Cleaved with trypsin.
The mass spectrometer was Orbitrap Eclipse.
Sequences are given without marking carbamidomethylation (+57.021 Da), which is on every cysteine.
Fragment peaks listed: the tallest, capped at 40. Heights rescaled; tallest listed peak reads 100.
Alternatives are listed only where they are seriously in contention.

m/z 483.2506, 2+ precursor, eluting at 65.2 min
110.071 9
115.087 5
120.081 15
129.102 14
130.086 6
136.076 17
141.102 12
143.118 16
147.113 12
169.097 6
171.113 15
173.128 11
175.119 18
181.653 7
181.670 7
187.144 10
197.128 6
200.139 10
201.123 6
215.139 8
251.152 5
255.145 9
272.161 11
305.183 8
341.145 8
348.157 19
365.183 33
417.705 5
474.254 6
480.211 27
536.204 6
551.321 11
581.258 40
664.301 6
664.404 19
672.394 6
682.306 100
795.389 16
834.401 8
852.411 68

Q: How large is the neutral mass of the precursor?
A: Result 964.487 Da; calc: (m/z − 1.00728) × 2.

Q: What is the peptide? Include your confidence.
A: LGITTDW[Dioxidation]K 90%

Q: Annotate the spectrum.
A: y5 (682.306), y7 (852.411), y4 (581.258), y2 (365.183), y3 (480.211), y2-NH3 (348.157), y6 (795.389), a2 (143.118), b2 (171.113), y1-H2O (129.102), y1 (147.113), internal-GIT (272.161), internal-IT-CO (187.144), y7-H2O (834.401), internal-IT (215.139), y1-NH3 (130.086), internal-IT-H2O (197.128), y5-H2O (664.301), internal-TTDW[Dioxidation] (536.204), y7-H2O++ (417.705)